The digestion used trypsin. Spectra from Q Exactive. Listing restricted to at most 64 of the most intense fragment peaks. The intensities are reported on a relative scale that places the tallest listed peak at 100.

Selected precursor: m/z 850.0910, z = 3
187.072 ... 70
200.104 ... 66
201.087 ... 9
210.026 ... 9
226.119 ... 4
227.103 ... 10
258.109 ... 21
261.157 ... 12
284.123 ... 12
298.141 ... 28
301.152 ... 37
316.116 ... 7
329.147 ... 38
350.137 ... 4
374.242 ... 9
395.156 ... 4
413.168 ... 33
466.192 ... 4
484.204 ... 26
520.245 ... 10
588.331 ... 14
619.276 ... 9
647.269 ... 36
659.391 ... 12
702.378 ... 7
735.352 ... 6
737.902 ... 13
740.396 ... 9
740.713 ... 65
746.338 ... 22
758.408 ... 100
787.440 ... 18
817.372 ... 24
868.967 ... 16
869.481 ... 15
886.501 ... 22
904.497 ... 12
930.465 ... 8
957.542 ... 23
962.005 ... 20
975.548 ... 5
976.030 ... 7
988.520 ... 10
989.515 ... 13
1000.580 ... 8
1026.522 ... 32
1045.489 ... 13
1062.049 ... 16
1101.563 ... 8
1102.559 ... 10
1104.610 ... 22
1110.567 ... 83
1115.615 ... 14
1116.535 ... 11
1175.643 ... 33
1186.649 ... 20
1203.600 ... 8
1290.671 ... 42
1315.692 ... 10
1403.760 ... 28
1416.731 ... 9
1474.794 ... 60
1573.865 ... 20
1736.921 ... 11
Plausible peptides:
1. AAGEPAEDAYVAIDAFAKPGTELNK [0.99]
Modified residues: none
Formula: C113H174N28O39
Monoisotopic mass: 2547.2493 Da
Cleavages seen: 18 of 24
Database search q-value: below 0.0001
Order taken from the database: D8-A9, P19-E22, N24-K25
Peaks accounted for: 758.408 is y(7); 1110.567 is y(21)²⁺; 187.072 is internal GE; 200.104 is b(3); 1474.794 is y(14); 1290.671 is y(12); 329.147 is b(4); 301.152 is a(4); 647.269 is internal PAEDAY; 413.168 is internal PAED; 1175.643 is y(11); 1026.522 is y(19)²⁺; 1403.760 is y(13); 298.141 is internal EPA; 484.204 is internal PAEDA; 957.542 is y(9); 886.501 is y(8); 1104.610 is y(10); 258.109 is internal AGE; 1573.865 is y(15); 962.005 is y(18)²⁺; 787.440 is y(15)²⁺; 1062.049 is y(20)²⁺; 868.967 is y(16)²⁺; 869.481 is y(8)-NH3; 588.331 is y(11)²⁺; 737.902 is y(14)²⁺; 284.123 is internal GEP; 261.157 is y(2); 1736.921 is y(16); 227.103 is internal EP; 740.396 is y(7)-H2O; 201.087 is internal AE; 374.242 is y(3); 1203.600 is y(23)²⁺; 1101.563 is y(21)-H2O²⁺; 316.116 is internal AED; 702.378 is y(13)²⁺; 350.137 is internal DAY
Likely co-fragmented peptide: VALTEADLEVALQTAR/2 at m/z 850.47, with 659.391 is y(6); 1000.580 is y(9); 1115.615 is y(10); 1186.649 is y(11); 1315.692 is y(12); 1416.731 is y(13)